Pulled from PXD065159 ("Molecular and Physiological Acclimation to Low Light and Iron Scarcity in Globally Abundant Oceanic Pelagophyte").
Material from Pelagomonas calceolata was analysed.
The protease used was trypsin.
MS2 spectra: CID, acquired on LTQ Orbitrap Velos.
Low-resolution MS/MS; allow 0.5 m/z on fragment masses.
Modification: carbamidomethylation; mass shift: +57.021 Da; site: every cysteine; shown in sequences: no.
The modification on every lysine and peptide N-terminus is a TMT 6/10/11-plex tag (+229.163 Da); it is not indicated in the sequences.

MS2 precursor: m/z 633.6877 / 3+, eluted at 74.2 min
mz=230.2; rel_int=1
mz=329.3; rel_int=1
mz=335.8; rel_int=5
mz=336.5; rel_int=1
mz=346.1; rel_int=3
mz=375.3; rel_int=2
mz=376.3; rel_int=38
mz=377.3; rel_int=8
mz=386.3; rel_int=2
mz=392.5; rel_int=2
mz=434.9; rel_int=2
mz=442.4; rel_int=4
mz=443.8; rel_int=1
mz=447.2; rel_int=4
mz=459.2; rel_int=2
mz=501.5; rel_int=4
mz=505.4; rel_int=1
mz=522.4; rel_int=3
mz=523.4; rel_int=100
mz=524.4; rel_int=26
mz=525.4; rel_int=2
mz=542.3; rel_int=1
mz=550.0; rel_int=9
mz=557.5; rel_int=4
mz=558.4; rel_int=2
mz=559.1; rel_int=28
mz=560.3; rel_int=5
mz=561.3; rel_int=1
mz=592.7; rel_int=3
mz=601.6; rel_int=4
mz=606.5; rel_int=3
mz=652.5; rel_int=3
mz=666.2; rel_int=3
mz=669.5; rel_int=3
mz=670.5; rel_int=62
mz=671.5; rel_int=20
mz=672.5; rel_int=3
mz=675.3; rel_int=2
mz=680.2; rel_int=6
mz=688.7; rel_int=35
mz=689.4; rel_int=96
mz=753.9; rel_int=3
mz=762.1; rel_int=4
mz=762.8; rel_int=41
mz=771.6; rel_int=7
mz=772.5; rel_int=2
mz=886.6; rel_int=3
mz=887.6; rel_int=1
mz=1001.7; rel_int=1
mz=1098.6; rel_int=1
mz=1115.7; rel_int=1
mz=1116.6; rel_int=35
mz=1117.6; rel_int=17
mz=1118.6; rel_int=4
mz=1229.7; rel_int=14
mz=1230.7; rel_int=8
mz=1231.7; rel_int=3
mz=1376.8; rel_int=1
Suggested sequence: VLDLTDDDLFFK
Certainty: 0.99
Modifications: only the fixed ones
Cleavages seen: 9 of 11
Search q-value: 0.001
Observed mass: 1898.041 Da
Order taken from the database: L4-T5, L9-F10
Peak identities: 329.3 is b_1; 376.3 is y_1; 377.3 is y_1 M+1; 442.4 is b_2; 501.5 is b_7^2+; 523.4 is y_2; 524.4 is y_2 M+1; 550.0 is b_8-H2O^2+; 557.5 is b_3; 558.4 is b_3 M+1; 559.1 is b_8^2+; 670.5 is y_3 or b_4; 680.2 is b_10-H2O^2+; 688.7 is b_10^2+; 762.8 is b_11^2+; 771.6 is b_5; 772.5 is b_5 M+1; 886.6 is b_6; 887.6 is b_6 M+1; 1001.7 is b_7; 1116.6 is b_8; 1117.6 is b_8 M+1; 1229.7 is y_8 or b_9; 1376.8 is b_10